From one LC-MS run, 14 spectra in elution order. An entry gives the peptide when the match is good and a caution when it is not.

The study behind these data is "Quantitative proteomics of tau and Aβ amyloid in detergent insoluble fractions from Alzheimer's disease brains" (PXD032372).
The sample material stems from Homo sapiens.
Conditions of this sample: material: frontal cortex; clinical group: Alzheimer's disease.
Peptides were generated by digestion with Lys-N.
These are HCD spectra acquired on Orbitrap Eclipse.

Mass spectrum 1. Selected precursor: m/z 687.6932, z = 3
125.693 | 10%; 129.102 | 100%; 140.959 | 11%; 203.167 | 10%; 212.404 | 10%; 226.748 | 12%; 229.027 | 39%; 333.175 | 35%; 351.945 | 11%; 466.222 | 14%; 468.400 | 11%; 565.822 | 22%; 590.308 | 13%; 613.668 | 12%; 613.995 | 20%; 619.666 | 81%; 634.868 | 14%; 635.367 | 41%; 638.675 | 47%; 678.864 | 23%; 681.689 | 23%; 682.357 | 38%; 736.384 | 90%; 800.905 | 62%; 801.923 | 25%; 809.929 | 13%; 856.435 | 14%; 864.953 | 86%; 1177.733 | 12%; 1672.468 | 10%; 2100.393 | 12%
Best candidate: KRPRAVTAYSPEDEKKGE (fairly high, 90%)
Fragment assignments: 333.175 is y3 +KGE | 590.308 is y5 +EK | 466.222 is y8(2+) +PED | 565.822 is b10(2+) | 678.864 is b12(2+) +PE | 736.384 is b13(2+) +D | 800.905 is b14(2+) +E | 864.953 is b15(2+) +K | 856.435 is b15-NH3(2+) | 681.689 is p-H2O(3+)

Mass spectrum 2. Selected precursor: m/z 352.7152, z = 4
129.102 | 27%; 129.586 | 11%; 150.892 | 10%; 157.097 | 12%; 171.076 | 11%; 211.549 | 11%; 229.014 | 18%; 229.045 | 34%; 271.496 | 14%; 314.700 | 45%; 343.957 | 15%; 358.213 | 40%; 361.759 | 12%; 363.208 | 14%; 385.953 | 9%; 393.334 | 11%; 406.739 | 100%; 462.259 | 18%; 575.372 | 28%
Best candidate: KKIPEPSPVTRR (fairly high, 90%)
Fragment assignments: 314.700 is y5(2+) | 358.213 is y6(2+) +S | 406.739 is y7(2+) +P | 271.496 is y7(3+) | 129.102 is b2(2+) +KK | 462.259 is y8-H2O(2+)

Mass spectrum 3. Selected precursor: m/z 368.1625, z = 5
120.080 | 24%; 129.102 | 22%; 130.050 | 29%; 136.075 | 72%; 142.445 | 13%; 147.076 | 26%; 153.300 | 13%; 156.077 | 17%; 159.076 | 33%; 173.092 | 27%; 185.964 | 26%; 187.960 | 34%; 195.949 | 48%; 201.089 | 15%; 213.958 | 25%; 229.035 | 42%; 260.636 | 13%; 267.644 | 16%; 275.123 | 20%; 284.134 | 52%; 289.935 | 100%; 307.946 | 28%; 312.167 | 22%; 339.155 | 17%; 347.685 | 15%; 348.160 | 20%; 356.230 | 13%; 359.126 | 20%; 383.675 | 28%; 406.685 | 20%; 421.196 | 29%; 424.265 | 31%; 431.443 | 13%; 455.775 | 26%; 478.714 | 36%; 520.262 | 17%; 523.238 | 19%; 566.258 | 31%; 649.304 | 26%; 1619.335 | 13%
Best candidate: KSWEDNQQGDEALDTT (low, 60%)
Fragment assignments: 520.262 is y5 | 649.304 is y6 +E

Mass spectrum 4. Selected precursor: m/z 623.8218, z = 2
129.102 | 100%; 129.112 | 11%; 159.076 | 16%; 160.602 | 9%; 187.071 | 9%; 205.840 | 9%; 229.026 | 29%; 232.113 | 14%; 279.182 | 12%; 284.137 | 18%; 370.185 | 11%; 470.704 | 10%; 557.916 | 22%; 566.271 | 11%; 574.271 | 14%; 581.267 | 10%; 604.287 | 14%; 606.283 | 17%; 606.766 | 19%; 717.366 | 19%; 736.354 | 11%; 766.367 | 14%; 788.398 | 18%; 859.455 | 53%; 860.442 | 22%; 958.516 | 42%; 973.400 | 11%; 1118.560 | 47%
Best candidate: KC(+57.02)VAALTRAC(+57.02)P (high, 99%)
Fragment assignments: 604.287 is y5 | 717.366 is y6 +L | 788.398 is y7 +A | 859.455 is y8 +A | 958.516 is y9 +V | 1118.560 is y10 +C(+57.02) | 370.185 is b3-H2O

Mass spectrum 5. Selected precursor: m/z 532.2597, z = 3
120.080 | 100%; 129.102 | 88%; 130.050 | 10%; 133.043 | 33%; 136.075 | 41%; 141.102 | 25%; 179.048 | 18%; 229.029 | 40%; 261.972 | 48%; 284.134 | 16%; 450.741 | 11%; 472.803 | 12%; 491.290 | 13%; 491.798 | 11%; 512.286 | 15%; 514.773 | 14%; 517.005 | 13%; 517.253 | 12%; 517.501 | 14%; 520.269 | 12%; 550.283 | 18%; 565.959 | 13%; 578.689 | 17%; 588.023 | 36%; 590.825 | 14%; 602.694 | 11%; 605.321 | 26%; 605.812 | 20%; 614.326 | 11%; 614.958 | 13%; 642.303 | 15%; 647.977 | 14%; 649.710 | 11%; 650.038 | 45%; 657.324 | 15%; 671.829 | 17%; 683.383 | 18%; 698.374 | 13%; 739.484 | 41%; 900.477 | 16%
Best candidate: KRMQDQLQAQDFS (fairly high, 90%)
Fragment assignments: 900.477 is b7 | 450.741 is b7(2+) | 514.773 is b8(2+) +Q | 550.283 is b9(2+) +A | 614.326 is b10(2+) +Q | 671.829 is b11(2+) +D | 642.303 is b5-NH3 | 605.321 is b10-H2O(2+) | 605.812 is b10-NH3(2+) | 120.080 is imm(F)

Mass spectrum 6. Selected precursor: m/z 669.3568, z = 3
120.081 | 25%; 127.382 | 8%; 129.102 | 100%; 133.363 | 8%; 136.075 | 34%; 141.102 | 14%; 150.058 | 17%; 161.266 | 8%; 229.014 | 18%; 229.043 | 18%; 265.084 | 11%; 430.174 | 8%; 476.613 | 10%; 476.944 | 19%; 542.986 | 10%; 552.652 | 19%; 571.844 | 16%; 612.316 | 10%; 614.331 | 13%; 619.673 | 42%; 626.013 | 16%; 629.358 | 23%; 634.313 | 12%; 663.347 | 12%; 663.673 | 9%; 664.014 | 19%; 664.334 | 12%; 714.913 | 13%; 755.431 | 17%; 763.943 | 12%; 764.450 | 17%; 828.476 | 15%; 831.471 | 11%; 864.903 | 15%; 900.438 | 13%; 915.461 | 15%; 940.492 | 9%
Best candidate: KRLIGRRFDDAVVQSDM (fairly high, 90%)
Fragment assignments: 150.058 is y1 +M | 265.084 is y2 +D | 571.844 is b9(2+) | 629.358 is b10(2+) +D | 763.943 is b13(2+) +AVV | 755.431 is b13-NH3(2+) | 663.347 is p-H2O(3+) | 663.673 is p-NH3(3+) | 120.081 is imm(F) | 764.450 is b13(2+) isotope

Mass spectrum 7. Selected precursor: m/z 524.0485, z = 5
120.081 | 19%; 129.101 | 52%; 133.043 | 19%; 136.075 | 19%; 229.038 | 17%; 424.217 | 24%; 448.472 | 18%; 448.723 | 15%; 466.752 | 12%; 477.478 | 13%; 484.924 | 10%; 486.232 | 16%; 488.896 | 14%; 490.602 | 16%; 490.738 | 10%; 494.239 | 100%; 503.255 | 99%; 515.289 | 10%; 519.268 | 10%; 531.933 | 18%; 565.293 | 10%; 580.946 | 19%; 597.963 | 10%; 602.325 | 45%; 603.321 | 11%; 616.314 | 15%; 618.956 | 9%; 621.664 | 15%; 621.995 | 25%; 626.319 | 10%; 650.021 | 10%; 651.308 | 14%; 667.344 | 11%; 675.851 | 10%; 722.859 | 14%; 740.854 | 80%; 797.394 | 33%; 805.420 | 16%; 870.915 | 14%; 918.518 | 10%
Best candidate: KRIDDGHRLC(+57.02)NDLM(+15.99)NC(+57.02)VQERA (fairly high, 90%)
Fragment assignments: 503.255 is y4 | 602.325 is y5 +V | 626.319 is b10(2+) | 740.854 is b12(2+) +ND | 494.239 is b12(3+) | 797.394 is b13(2+) +L | 531.933 is b13(3+) | 870.915 is b14(2+) +M(+15.99) | 580.946 is b14(3+) | 618.956 is b15(3+) +N | 486.232 is y4-NH3 | 667.344 is b6-H2O | 133.043 is imm(C(cam))

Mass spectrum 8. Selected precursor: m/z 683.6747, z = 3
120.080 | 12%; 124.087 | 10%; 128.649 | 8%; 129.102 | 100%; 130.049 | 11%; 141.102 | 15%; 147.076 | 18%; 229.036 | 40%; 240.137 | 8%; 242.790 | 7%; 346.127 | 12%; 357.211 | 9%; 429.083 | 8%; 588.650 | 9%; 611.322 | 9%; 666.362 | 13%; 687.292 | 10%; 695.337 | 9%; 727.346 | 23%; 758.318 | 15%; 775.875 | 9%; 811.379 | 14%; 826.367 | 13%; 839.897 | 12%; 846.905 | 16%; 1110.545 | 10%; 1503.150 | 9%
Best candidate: KWLNVHYHC(+57.02)SGAPAAPLQ (fairly high, 90%)
Fragment assignments: 147.076 is y1 +Q | 357.211 is y3 +PL | 727.346 is b12(2+) | 775.875 is b13(2+) +P | 811.379 is b14(2+) +A | 846.905 is b15(2+) +A | 130.049 is y1-NH3

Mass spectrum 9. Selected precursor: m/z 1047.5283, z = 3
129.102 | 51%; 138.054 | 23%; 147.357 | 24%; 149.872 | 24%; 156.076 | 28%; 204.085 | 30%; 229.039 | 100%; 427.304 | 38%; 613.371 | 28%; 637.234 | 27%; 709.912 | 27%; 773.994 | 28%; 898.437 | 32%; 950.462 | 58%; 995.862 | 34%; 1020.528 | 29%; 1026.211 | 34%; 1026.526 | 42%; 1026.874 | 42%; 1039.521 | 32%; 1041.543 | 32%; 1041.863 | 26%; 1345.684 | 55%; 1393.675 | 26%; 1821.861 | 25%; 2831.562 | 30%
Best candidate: KKVADALTNAVAHVDDM(+15.99)PNALSALSDLHAH (fairly high, 90%)
Fragment assignments: 156.076 is y1 +H | 950.462 is y9 | 1345.684 is y13 | 1821.861 is y17 | 129.102 is b2(2+) +KK | 427.304 is b4 +VA | 613.371 is b6 +DA | 709.912 is b14(2+) | 898.437 is b17(2+) +DDM(+15.99) | 1039.521 is b20(2+) +PNA | 1041.543 is p-H2O(3+) | 1041.863 is p-NH3(3+)

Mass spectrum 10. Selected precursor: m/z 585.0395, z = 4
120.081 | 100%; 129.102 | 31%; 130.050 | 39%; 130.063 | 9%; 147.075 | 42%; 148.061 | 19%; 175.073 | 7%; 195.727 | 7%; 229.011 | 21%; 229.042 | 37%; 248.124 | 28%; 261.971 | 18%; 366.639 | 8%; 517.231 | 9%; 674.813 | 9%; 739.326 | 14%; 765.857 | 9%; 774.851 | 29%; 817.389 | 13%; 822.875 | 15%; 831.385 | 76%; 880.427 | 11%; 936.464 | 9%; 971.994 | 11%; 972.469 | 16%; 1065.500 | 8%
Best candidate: KKGDTFSC(+57.02)MVGHEALPLAFTQ (fairly high, 90%)
Fragment assignments: 147.075 is y1 +Q | 248.124 is y2 +T | 129.102 is b2(2+) +KK | 674.813 is b12(2+) | 739.326 is b13(2+) +E | 774.851 is b14(2+) +A | 831.385 is b15(2+) +L | 936.464 is b17(2+) +PL | 971.994 is b18(2+) +A | 130.050 is y1-NH3 | 765.857 is b14-H2O(2+) | 822.875 is b15-NH3(2+) | 120.081 is imm(F)

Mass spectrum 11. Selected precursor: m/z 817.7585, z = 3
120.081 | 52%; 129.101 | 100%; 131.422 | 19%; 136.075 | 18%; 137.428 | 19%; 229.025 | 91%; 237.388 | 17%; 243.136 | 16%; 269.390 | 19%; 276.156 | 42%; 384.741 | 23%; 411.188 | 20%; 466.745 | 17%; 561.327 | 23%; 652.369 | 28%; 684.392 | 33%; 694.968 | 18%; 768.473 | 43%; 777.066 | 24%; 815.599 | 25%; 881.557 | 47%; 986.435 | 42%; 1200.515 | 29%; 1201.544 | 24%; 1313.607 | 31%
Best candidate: KRIQEIIEQLDVTTSEYEKE (fairly high, 90%)
Fragment assignments: 276.156 is y2 +KE | 986.435 is y8 | 1200.515 is y10 +DV | 1313.607 is y11 +L | 768.473 is b6 | 384.741 is b6(2+) | 881.557 is b7 +I | 561.327 is b9-NH3(2+) | 136.075 is imm(Y)

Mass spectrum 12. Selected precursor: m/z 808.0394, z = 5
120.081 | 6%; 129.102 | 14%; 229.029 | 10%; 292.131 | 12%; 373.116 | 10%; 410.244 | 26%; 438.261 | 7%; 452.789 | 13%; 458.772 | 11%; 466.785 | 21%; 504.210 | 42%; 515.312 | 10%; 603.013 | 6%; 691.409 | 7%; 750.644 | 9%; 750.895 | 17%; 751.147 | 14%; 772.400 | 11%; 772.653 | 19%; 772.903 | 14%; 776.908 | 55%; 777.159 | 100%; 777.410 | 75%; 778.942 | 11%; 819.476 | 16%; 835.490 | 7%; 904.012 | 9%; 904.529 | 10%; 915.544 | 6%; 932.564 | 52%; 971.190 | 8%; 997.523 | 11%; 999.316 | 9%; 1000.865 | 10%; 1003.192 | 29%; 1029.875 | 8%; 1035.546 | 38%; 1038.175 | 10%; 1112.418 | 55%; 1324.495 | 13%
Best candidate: KLIQHAQIPPEDSEIITNMAHLGVPIVTDSTLRRRS (low, 60%)
Fragment assignments: 438.261 is y7(2+) | 778.942 is y14(2+) | 835.490 is y15(2+) +L | 904.012 is y16(2+) +H | 603.013 is y16(3+) | 1003.192 is y27(3+) | 1035.546 is y28(3+) +P | 819.476 is b7 | 410.244 is b7(2+) | 932.564 is b8 +I | 466.785 is b8(2+) | 515.312 is b9(2+) +P | 915.544 is b8-NH3

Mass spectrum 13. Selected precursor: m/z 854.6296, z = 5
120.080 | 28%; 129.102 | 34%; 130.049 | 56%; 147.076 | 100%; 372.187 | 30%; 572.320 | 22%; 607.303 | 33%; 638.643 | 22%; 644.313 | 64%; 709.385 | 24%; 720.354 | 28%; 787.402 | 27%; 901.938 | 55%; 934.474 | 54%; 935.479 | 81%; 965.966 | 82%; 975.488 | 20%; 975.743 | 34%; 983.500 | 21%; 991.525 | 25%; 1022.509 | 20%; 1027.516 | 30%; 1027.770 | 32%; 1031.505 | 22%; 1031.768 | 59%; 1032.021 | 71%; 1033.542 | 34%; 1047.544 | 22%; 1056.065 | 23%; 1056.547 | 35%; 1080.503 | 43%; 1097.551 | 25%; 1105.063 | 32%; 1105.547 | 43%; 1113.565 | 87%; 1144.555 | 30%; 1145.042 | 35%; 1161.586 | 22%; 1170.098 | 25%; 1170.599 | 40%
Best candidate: KAC(+57.02)VIHGTDLKDFTSEQIDEILQNHTEIVFARTSPQQ (fairly high, 90%)
Fragment assignments: 147.076 is y1 +Q | 372.187 is y3 +PQ | 787.402 is y7 | 934.474 is y8 +F | 1033.542 is y9 +V | 991.525 is y17(2+) | 1113.565 is y19(2+) +DE | 1170.098 is y20(2+) +I | 572.320 is b5 | 709.385 is b6 +H | 901.938 is b16(2+) | 965.966 is b17(2+) +Q | 644.313 is b17(3+) | 1022.509 is b18(2+) +I | 720.354 is b19(3+) +D | 1144.555 is b20(2+) +E | 1161.586 is b30(3+) | 130.049 is y1-NH3 | 1047.544 is y18-NH3(2+) | 120.080 is imm(F) | 1170.599 is y20(2+) isotope

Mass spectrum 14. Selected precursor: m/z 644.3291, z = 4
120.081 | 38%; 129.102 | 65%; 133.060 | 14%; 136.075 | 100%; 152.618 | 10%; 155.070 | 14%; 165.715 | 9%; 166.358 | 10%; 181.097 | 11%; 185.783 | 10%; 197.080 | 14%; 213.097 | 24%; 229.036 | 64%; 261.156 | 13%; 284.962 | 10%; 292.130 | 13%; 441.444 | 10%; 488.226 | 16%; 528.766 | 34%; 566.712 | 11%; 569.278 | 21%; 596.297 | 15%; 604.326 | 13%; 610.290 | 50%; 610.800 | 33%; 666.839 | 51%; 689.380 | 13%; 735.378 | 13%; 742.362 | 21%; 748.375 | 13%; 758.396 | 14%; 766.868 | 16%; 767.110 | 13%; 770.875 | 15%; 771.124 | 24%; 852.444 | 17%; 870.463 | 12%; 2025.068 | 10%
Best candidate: KC(+57.02)RAPEVSQYIYQVYDSILKN (fairly high, 90%)
Fragment assignments: 133.060 is y1 +N | 261.156 is y2 +K | 689.380 is y6 | 852.444 is y7 +Y | 742.362 is b6 | 528.766 is b9(2+) +VSQ | 610.290 is b10(2+) +Y | 666.839 is b11(2+) +I | 748.375 is b12(2+) +Y | 596.297 is b5-NH3 | 136.075 is imm(Y)